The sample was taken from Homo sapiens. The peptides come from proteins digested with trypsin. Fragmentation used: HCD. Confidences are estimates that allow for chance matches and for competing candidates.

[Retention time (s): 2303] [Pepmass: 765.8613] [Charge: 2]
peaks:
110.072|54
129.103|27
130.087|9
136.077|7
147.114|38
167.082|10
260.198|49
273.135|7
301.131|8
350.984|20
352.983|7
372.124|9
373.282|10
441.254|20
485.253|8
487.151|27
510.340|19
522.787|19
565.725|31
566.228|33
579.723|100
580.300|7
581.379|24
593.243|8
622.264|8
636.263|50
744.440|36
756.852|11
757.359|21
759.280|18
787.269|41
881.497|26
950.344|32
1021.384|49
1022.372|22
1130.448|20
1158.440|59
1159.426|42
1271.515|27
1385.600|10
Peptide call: (pyro)-QMEDYHYAHLIK
Conf.: 99%
Modifications: cyclisation to pyroglutamate on the N-terminus | Share of listed intensity explained: 79% | Backbone bonds with an ion: 9 of 11 | Protein: Dedicator of cytokinesis protein 1 (DOCK1, Q14185) | Location: 941-952 | Organism: Homo sapiens | Observed mass: 1529.708 Da
Matched peaks: y1 (147.11), y2 (260.20), y3 (373.28), y4 (510.34), y5 (581.38), y6 (744.44), y7 (881.50), y7^2+ (441.25), y8^2+ (522.79), y9^2+ (580.30), b3 (372.12), b4 (487.15), b6 (787.27), b7 (950.34), b8 (1021.38), b9 (1158.44), b9^2+ (579.72), b10 (1271.52), b10^2+ (636.26), y1-18 (129.10), y1-17 (130.09), a6 (759.28), a9 (1130.45), p-18^2+ (756.85), int YH-28 (273.14), int YH (301.13), int YAHL (485.25), immonium H (110.07), immonium Y (136.08)